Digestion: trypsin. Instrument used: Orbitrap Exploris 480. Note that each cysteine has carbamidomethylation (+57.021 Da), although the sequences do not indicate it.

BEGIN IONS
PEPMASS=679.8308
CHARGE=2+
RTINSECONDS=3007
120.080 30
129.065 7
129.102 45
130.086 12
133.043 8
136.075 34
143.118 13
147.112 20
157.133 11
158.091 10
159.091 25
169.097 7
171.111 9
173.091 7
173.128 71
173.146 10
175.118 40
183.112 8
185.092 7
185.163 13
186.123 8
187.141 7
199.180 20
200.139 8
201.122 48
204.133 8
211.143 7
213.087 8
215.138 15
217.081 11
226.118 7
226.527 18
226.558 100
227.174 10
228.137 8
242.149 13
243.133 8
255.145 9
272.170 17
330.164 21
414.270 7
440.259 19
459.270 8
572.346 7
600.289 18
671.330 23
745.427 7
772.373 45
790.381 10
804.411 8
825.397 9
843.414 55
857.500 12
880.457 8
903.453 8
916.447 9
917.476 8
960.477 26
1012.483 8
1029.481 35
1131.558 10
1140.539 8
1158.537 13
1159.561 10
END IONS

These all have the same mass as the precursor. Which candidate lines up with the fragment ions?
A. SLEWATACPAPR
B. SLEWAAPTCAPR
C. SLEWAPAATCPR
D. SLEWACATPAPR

Choose A, SLEWATACPAPR. How many b and y ions match? 11 for A, 8 for B, 8 for C and 9 for D.

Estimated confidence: 0.99
Ions assigned:
y1 175.118
y2 272.170
y4 440.259
y5 600.289
y6 671.330
y7 772.373
y8 843.414
y9 1029.481
y10 1158.537
b2 201.122
b3 330.164
y1-17 158.091
y2-17 255.145
y8-18 825.397
b2-18 183.112
a2 173.128
internal PA 169.097
internal AT 173.091
internal LE-28 215.138
internal LE 243.133
immonium C(cam) 133.043
immonium W 159.091